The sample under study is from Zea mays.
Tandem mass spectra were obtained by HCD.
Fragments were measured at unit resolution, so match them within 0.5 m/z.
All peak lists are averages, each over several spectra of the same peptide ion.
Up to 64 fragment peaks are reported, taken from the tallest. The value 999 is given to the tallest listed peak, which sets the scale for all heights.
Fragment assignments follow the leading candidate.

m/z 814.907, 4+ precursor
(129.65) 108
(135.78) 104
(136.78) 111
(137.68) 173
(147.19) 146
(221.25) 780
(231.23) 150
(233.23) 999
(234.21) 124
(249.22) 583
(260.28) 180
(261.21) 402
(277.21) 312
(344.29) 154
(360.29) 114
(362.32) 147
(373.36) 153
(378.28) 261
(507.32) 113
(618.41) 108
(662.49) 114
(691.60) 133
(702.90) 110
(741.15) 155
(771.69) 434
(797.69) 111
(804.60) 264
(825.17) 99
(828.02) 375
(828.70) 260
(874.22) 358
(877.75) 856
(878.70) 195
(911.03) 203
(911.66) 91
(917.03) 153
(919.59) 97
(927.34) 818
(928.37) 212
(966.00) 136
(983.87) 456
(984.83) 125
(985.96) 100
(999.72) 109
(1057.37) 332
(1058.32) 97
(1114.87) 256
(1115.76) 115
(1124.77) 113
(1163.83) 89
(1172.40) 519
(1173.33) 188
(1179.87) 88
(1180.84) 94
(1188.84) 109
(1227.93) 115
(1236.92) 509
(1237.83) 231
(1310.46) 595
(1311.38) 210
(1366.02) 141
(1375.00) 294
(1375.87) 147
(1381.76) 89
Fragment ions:
y1+ +K: 147.19
y2+ +L: 260.28
y3+ +I: 373.36
y6+ +SSD: 662.49
y8+ +AA: 804.60
y9+ +D: 919.59
y14++: 771.69
y15++ +L: 828.02
y16++ +V: 877.75
y18++ +LV: 983.87
y19++ +F: 1057.37
y20++ +D: 1114.87
y21++ +D: 1172.40
y22++ +E: 1236.92
y23++ +F: 1310.46
y23+++: 874.22
y24++ +E: 1375.00
y24+++: 917.03
y25+++ +F: 966.00
b2+ +FL: 261.21
b3+ +T: 362.32
b3-H2O+: 344.29
a2+: 233.23
y13++ or b11++: 702.90
y17++ or b15++: 927.34
Ranked matches: {"FLTFEFEDDFLVVLHREEADAASSDILK": "99%"}
Mods: none | Formula: C149H222N34O48 | Calculated monoisotopic mass: 3255.5976 Da | Explained intensity: 57%